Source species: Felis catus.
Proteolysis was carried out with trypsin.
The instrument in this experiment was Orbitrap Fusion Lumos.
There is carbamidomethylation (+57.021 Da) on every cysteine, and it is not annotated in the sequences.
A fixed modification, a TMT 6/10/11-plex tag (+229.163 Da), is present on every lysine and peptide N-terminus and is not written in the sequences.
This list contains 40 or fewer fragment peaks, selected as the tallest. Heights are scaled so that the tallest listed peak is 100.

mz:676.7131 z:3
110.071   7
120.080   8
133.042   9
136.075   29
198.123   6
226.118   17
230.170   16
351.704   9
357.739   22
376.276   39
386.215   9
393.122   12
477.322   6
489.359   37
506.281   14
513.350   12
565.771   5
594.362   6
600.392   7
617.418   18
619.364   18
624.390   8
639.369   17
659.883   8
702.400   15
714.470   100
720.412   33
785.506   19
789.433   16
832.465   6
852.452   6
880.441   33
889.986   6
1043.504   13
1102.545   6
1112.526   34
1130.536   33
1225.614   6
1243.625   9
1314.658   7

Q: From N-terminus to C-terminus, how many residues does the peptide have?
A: 13 residues in total.

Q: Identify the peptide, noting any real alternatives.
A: FELTCYSLAPQIK, 99%

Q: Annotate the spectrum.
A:
376.276  y1
489.359  y2
617.418  y3
714.470  y4
357.739  y4++
785.506  y5
506.281  b2
619.364  b3
720.412  b4
880.441  b5
1043.504  b6
1130.536  b7
1243.625  b8
1314.658  b9
600.392  y3-NH3
702.400  b4-H2O
1112.526  b7-H2O
1225.614  b8-H2O
852.452  a5
1102.545  a7
198.123  internal PQ-CO
226.118  internal PQ
120.080  immonium F
133.042  immonium C(cam)
136.075  immonium Y
230.170  whole tag

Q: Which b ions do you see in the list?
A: b2, b3, b4, b5, b6, b7, b8 and b9.

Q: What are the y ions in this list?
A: y1, y2, y3, y4 and y5.

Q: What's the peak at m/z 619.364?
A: The ion b3 gives the peak at m/z 619.364; it corresponds to the first 3 residues (FEL), charge 1+.